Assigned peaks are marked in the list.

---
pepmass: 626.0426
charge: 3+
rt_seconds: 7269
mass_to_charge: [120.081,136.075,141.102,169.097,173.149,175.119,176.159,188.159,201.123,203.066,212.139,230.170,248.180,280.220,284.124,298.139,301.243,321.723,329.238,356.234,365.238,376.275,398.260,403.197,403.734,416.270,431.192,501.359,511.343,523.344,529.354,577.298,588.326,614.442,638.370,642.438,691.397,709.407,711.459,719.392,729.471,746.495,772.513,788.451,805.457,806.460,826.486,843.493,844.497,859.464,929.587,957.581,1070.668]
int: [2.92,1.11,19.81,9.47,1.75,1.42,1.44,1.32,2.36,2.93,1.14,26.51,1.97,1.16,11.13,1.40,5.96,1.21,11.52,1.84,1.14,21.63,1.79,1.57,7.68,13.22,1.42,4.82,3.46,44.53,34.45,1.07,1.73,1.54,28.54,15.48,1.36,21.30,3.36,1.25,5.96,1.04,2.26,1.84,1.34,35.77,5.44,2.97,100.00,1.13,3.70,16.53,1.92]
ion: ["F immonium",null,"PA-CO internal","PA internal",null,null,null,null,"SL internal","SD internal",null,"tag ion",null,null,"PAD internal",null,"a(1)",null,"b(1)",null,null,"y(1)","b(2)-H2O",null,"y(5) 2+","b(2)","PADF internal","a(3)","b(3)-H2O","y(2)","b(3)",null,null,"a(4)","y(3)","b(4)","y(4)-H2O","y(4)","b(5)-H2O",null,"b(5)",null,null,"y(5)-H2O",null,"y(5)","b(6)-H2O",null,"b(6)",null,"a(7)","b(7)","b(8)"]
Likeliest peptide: (tmt)-VSLLSDLLPADFK(tmt) (0.99)
Precursor mass error: -3.4 ppm
Intensity explained: 94%
Cleavages seen: 12 of 12
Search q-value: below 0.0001
Observed mass: 1875.106 Da

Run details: Sample: Equus caballus. The study asks which muscle proteins and pathways underlie susceptibility to recurrent exertional rhabdomyolysis in Thoroughbred racehorses. Gluteus medius biopsies from race-trained mares taken after exercise were compared between healthy controls and RER-susceptible horses (between episodes) by TMT-labelled quantitative proteomics; dantrolene-treated susceptible horses were studied by RNA-seq. The single deposited run is a merged TMT11 multiplex containing all samples. Conditions of this sample: strain: Thoroughbred; material: gluteus medius muscle; mixed groups: 5 RER-susceptible and 5 control horses in one TMT11 multiplex. Protease: trypsin. Note that the instrument was Q Exactive HF.